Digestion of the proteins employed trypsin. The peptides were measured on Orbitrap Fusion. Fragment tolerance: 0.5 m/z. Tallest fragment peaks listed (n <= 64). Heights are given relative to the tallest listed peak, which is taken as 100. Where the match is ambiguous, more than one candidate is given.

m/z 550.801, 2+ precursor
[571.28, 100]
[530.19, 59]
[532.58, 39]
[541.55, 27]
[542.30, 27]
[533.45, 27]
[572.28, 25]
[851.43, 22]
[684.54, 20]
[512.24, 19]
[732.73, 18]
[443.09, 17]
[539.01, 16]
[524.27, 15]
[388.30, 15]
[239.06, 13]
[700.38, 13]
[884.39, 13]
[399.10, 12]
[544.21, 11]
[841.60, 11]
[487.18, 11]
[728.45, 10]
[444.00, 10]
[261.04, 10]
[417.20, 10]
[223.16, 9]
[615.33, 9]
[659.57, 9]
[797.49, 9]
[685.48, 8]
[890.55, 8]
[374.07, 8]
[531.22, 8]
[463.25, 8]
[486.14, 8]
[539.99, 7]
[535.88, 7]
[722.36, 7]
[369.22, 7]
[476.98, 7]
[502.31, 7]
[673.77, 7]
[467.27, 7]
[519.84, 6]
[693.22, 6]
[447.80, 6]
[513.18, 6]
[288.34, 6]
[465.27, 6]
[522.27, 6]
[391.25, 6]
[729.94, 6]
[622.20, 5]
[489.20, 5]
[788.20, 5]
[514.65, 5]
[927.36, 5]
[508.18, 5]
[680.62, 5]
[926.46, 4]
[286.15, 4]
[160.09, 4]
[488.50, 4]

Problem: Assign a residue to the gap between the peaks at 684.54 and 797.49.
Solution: They sit 112.95 apart, and that matches leucine or isoleucine (L/I) (residue mass 113.08).

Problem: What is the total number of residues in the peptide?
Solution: Number of residues: 10.

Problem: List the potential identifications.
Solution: DTSLLPADIR [0.98]

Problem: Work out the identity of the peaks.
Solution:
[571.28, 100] y5
[530.19, 59] b5
[532.58, 39] unknown
[541.55, 27] parent-H2O(2+)
[542.30, 27] unknown
[533.45, 27] unknown
[572.28, 25] y5 M+1
[851.43, 22] unknown
[684.54, 20] y6
[512.24, 19] b5-H2O
[732.73, 18] unknown
[443.09, 17] unknown
[539.01, 16] unknown
[524.27, 15] unknown
[388.30, 15] unknown
[239.06, 13] unknown
[700.38, 13] unknown
[884.39, 13] y8
[399.10, 12] b4-H2O
[544.21, 11] unknown
[841.60, 11] unknown
[487.18, 11] unknown
[728.45, 10] unknown
[444.00, 10] unknown
[261.04, 10] unknown
[417.20, 10] b4
[223.16, 9] unknown
[615.33, 9] unknown
[659.57, 9] unknown
[797.49, 9] y7
[685.48, 8] y6 M+1
[890.55, 8] unknown
[374.07, 8] unknown
[531.22, 8] b5 M+1
[463.25, 8] unknown
[486.14, 8] unknown
[539.99, 7] unknown
[535.88, 7] unknown
[722.36, 7] unknown
[369.22, 7] unknown
[476.98, 7] unknown
[502.31, 7] unknown
[673.77, 7] unknown
[467.27, 7] unknown
[519.84, 6] unknown
[693.22, 6] unknown
[447.80, 6] unknown
[513.18, 6] b5-H2O M+1
[288.34, 6] y2
[465.27, 6] unknown
[522.27, 6] unknown
[391.25, 6] unknown
[729.94, 6] unknown
[622.20, 5] unknown
[489.20, 5] unknown
[788.20, 5] unknown
[514.65, 5] unknown
[927.36, 5] unknown
[508.18, 5] unknown
[680.62, 5] unknown
[926.46, 4] b9
[286.15, 4] unknown
[160.09, 4] unknown
[488.50, 4] unknown

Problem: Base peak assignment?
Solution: Assignment for m/z 571.28: y5, i.e. the last 5 residues (PADIR), charge 1+.